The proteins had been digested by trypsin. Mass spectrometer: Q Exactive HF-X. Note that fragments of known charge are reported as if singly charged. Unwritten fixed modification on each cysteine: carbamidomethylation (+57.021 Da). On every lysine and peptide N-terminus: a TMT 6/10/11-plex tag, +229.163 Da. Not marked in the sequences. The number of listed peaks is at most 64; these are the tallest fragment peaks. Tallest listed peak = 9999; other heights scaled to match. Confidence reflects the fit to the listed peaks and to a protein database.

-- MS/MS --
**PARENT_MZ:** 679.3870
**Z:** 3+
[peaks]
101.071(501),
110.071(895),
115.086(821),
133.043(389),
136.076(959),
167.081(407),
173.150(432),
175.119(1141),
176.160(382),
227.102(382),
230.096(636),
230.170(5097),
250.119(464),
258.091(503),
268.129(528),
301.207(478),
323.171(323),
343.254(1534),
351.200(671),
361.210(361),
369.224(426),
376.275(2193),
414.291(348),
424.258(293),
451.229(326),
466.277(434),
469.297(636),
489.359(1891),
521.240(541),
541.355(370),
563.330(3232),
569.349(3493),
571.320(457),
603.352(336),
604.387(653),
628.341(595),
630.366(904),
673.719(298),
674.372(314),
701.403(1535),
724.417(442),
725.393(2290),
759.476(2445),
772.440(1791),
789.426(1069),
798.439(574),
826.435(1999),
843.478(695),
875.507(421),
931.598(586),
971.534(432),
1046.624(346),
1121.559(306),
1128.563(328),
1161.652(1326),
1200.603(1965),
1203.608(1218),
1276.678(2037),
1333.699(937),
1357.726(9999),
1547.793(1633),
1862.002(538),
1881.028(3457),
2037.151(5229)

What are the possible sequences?
GKDSLSDDGVDLK, almost certain

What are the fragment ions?
tag ion at 230.170, y1 at 376.275, y2 at 489.359, y3 at 604.387, b3 at 759.476, y6 at 875.507, b6 at 1046.624, b7 at 1161.652, b8 at 1276.678, b9 at 1333.699, b11 at 1547.793

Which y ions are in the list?
y1, y2, y3 and y6.

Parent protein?
Tyrosine-protein kinase Lyn (LYN, P07948), residues 8 to 20.

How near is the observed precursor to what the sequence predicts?
The mass error is -0.7 ppm, as the calculated m/z is 679.3875.